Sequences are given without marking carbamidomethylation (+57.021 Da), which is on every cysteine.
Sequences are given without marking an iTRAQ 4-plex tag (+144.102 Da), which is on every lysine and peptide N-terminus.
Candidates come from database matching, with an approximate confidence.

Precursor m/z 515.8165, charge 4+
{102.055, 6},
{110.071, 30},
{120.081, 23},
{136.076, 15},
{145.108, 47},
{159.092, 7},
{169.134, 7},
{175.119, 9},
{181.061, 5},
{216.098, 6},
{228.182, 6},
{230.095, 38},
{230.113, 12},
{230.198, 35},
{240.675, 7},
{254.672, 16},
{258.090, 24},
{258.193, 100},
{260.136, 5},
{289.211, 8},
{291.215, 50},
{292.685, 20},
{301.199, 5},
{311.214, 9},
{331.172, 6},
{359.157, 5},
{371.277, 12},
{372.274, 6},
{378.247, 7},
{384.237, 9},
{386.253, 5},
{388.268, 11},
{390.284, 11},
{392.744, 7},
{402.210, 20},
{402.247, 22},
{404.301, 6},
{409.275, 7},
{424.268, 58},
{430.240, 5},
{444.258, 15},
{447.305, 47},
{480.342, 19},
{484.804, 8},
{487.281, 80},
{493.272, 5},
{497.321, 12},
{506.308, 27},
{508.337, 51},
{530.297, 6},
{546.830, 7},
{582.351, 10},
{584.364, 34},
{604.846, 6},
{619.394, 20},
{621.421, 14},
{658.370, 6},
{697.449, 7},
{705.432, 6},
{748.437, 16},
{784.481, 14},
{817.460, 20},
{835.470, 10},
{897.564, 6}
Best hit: ILHLLTQEALSIHGVK
Est. probability: 0.99
Modified residues: only the fixed ones
Elemental formula: C89[13C]6H162N24[15N]2O24
Matched intensity: 53%
Bonds covered: 12 of 15
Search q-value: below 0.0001
Protein: Delta-1-pyrroline-5-carboxylate synthase (Aldh18a1, Q9Z110)
Position in protein: 515-530
Precursor neutral mass: 2059.237 Da
Peak annotations:
| m/z | ion |
|---|---|
| 291.215 | y1 |
| 390.284 | y2 |
| 447.305 | y3 |
| 584.364 | y4 |
| 292.685 | y4^2+ |
| 697.449 | y5 |
| 784.481 | y6 |
| 392.744 | y6^2+ |
| 897.564 | y7 |
| 484.804 | y8^2+ |
| 258.193 | b1 |
| 371.277 | b2 |
| 508.337 | b3 |
| 254.672 | b3^2+ |
| 621.421 | b4 |
| 311.214 | b4^2+ |
| 546.830 | b8^2+ |
| 582.351 | b9^2+ |
| 372.274 | y2-H2O |
| 604.846 | y10-NH3^2+ |
| 409.275 | b6-H2O^2+ |
| 230.198 | a1 |
| 480.342 | a3 |
| 230.113 | int TQ |
| 359.157 | int TQE |
| 102.055 | imm(E) |
| 110.071 | imm(H) |
| 145.108 | intact tag |

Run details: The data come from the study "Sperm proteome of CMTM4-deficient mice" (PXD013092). The sample was sourced from Mus musculus. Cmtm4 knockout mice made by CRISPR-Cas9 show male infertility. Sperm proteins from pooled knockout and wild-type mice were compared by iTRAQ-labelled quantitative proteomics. Sample conditions: material: sperm; itraq mix: Cmtm4 knockout and wild type. Proteins were proteolysed with trypsin. Instrument: Q Exactive.